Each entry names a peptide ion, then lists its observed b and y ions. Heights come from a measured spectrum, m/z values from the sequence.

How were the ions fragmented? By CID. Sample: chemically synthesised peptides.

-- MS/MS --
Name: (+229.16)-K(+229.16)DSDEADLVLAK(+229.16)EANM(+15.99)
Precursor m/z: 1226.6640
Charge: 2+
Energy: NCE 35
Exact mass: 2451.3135
      Mass    rel_int assignment
--------------------------------
   587.428       1384         b1
   702.455       6309         b2
   716.390        308       b9++
   772.932        308      b10++
   789.487        461         b3
   808.451        154      b11++
   832.424        154      y13++
   837.434        769         y5
   875.940        154      y14++
   904.514      10000         b4
   908.471       1077         y6
   987.080       4768      b12++
  1021.555       1230         y7
  1033.557       2461         b5
  1051.601       4153      b13++
  1087.120       2769      b14++
  1104.594       1230         b6
  1120.623        615         y8
  1144.141       6001      b15++
  1233.707        615         y9
  1332.705       1384         b8
  1348.734        308        y10
  1419.771        615        y11
  1431.773       2922         b9
  1544.857       2000        b10
  1548.814       1846        y12
  1615.894       1538        b11
  1750.873       1384        y14
  1865.900        308        y15

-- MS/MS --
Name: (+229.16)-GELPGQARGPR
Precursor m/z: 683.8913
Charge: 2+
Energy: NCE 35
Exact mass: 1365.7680
      Mass    rel_int assignment
--------------------------------
   272.172       1000         y2
   287.192       1000         b1
   329.193       2333         y3
   371.209        333       y7++
   416.234      10000         b2
   419.736        667       y8++
   476.278       5332       y9++
   485.294        667         y4
   519.798       2666       b8++
   529.318       7666         b3
   540.799        667      y10++
   548.309       1333       b9++
   556.331       1333         y5
   596.835       2666      b10++
   626.371       1666         b4
   741.411       1333         y7
   811.451       1666         b6
   838.464       5000         y8
   882.488       1333         b7
   951.548       5669         y9
  1038.589       2000         b8
  1095.611        333         b9
  1192.664       1666        b10

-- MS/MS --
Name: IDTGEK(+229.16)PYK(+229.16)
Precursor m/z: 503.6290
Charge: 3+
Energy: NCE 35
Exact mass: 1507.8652
      Mass    rel_int assignment
--------------------------------
   229.118        200         b2
   318.700       3101       y3++
   330.166        200         b3
   376.276        600         y1
   437.248      10000       b6++
   485.774        200       b7++
   516.230        300         b5
   539.339        500         y2
   561.850        300       y5++
   567.306        200       b8++
   590.361        800       y6++
   636.392       6299         y3
   640.884       1200       y7++
   698.398        300       y8++
   873.488        800         b6

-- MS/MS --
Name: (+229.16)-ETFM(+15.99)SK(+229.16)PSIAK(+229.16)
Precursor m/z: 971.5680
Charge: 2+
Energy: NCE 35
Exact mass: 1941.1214
      Mass    rel_int assignment
--------------------------------
   359.213        800         b1
   376.276       1600         y1
   447.313       2100         y2
   460.260        600         b2
   551.373        500       y6++
   560.397        600         y3
   594.889        600       y7++
   599.831        300       b6++
   607.329       1100         b3
   647.429        500         y4
   668.407        300       y8++
   691.873        300       b8++
   741.941        400       y9++
   744.482      10000         y5
   748.415        800       b9++
   754.364        700         b4
   783.934        900      b10++
   792.465       3401      y10++
   841.396        500         b5
  1101.740       1100         y6
  1188.772       1700         y7
  1198.654       3999         b6
  1335.807        500         y8
  1382.739        300         b8
  1482.875        300         y9
  1495.823        800         b9
  1566.860       1000        b10
  1583.923        500        y10

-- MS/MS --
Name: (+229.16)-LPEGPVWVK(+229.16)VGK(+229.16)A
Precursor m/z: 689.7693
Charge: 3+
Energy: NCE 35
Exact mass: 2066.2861
      Mass    rel_int assignment
--------------------------------
   343.254       1400         b1
   447.313        200         y2
   480.834        400       y5++
   504.334        900         y3
   530.368        500       y6++
   569.350        600         b3
   603.403       1000         y4
   623.408       1100       y7++
   626.371        400         b4
   672.942        200       y8++
   721.468        400       y9++
   723.424        100         b5
   732.953        500       b9++
   749.979       2300      y10++
   782.487        400      b10++
   810.997        200      b11++
   814.500        200      y11++
   822.492        400         b6
   863.027      10000      y12++
   960.661        500         y5
  1008.572        200         b7
  1059.729        200         y6
  1107.640        100         b8
  1245.808        200         y7

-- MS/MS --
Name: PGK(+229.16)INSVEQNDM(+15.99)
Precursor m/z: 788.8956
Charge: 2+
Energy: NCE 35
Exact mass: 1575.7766
      Mass    rel_int assignment
--------------------------------
   281.080        233         y2
   395.123        698         y3
   512.339       1163         b3
   523.182        930         y4
   527.808        698       b8++
   591.838        930       b9++
   625.423       1395         b4
   648.859       2325      b10++
   652.224       1163         y5
   706.373      10000      b11++
   711.858        465      y10++
   739.466       3257         b5
   740.369       2094      y11++
   751.293        698         y6
   826.498        698         b6
   838.325        465         y7
   925.567       3721         b7
   952.368        698         y8
  1054.609       3257         b8
  1065.452        465         y9
  1182.668       1860         b9

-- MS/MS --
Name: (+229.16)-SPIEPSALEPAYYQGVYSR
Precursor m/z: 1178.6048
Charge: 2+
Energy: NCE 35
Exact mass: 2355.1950
      Mass    rel_int assignment
--------------------------------
   425.214        300         y3
   524.283        200         y4
   527.339       1801         b3
   581.304        700         y5
   656.382       8501         b4
   709.363        600         y6
   753.434        300         b5
   840.466        800         b6
   850.918        200      y15++
   872.426       1400         y7
   911.504       1500         b7
   915.439        100      y16++
  1020.507        900      y18++
  1024.588       2200         b8
  1035.489       1000         y8
  1106.526        200         y9
  1153.630       5498         b9
  1203.579      10000        y10
  1321.720        700        b11
  1332.622       2800        y11
  1445.706       1600        y12
  1484.783        700        b12
  1516.743        800        y13
  1603.775        500        y14
  1647.847        300        b13
  1700.828       8701        y15
  1775.905        200        b14
  1829.870        700        y16
  1832.927        100        b15
  1931.995        200        b16
  1942.954        100        y17

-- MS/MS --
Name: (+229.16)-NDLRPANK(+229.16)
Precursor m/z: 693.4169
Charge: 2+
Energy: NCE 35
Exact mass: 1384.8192
      Mass    rel_int assignment
--------------------------------
   329.708        400       y4++
   344.213        800         b1
   376.276       1100         y1
   407.758        400       y5++
   459.240       4600         b2
   464.301      10000       y6++
   490.319        900         y2
   505.783        400       b7++
   521.814        500       y7++
   561.356       1700         y3
   572.324        800         b3
   658.409       5098         y4
   728.425       1300         b4
   814.510        300         y5
   825.478        100         b5
   896.515        300         b6
   927.594       4199         y6
  1010.558        700         b7
  1042.621        300         y7

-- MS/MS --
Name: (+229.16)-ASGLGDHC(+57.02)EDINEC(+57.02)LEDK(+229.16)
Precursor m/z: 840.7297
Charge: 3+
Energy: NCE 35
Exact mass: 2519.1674
      Mass    rel_int assignment
--------------------------------
   301.207        298         b1
   367.218        448       y4++
   376.276       5820         y1
   388.239        597         b2
   434.230        895       b7++
   445.261        597         b3
   491.303       1642         y2
   511.755        298       y6++
   514.245       1045       b8++
   558.345       1194         b4
   568.776        149       y7++
   578.766        895       b9++
   615.366        149         b5
   620.345       2986         y3
   625.318        149       y8++
   636.280      10000      b10++
   692.822       2686      b11++
   730.393       2239         b6
   733.429       1642         y4
   747.353        895      y10++
   749.843       5371      b12++
   814.365       4924      b13++
   827.369        597      y11++
   867.452       1045         b7
   893.460       3433         y5
   894.380       3433      b14++
   895.898       1045      y12++
   950.922       1940      b15++
   953.411        448      y13++
   981.922        448      y14++
  1015.443       1343      b16++
  1022.503       1642         y6
  1027.483        298         b8
  1038.464        448      y15++
  1066.975        448      y16++
  1072.957       2388      b17++
  1110.491        597      y17++
  1136.546       3879         y7
  1156.525        298         b9
  1249.630        597         y8
  1271.552        298        b10
  1364.656       1045         y9
  1384.636        298        b11
  1493.699        149        y10